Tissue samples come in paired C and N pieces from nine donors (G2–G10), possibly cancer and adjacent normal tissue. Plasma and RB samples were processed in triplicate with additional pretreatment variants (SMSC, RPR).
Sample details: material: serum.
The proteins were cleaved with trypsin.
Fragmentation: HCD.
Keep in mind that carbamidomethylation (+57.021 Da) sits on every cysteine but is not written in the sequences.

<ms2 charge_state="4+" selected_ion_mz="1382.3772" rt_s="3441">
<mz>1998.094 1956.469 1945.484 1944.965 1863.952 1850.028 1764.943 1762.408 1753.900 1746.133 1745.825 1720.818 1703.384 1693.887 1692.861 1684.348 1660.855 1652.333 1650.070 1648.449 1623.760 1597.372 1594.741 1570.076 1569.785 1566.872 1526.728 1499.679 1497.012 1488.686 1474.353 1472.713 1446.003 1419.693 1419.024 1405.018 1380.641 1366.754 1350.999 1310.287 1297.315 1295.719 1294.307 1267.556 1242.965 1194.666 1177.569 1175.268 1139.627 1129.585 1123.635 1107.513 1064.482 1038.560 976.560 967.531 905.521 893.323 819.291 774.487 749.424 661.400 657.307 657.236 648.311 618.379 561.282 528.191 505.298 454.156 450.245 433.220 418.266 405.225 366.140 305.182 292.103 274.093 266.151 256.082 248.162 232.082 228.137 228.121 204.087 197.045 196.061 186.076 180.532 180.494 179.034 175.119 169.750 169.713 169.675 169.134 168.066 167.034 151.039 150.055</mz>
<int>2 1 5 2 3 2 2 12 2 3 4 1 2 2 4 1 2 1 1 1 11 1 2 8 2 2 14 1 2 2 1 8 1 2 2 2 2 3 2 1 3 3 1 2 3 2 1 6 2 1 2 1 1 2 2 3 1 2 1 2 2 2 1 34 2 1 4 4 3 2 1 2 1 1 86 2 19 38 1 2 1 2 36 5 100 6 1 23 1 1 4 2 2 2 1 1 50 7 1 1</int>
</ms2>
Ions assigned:
168.066 → HexNAc-2H2O
186.076 → HexNAc-H2O
204.087 → HexNAc
228.137 → internal NI
248.162 → y_2
274.093 → NeuAc-H2O
292.103 → NeuAc
305.182 → y_3
366.140 → HexHexNAc
418.266 → y_4
433.220 → b_4-NH3
450.245 → b_4
505.298 → y_5
528.191 → Hex2HexNAc
561.282 → b_5-NH3
618.379 → y_6
648.311 → b_6-NH3
657.236 → HexHexNAcNeuAc
749.424 → y_7
967.531 → y_9
1038.560 → y_10
1064.482 → b_10-NH3
1139.627 → y_11
1177.569 → b_11-NH3
1692.861 → Y1 2+
1956.469 → Y4 2+
Ranking:
  QLAHQSNSTNIFFSPVSIATAFAMLSLGTK carrying about 2345 Da of N-glycan of unsettled composition (confidence 90%)
Neutral mass: 5525.480 Da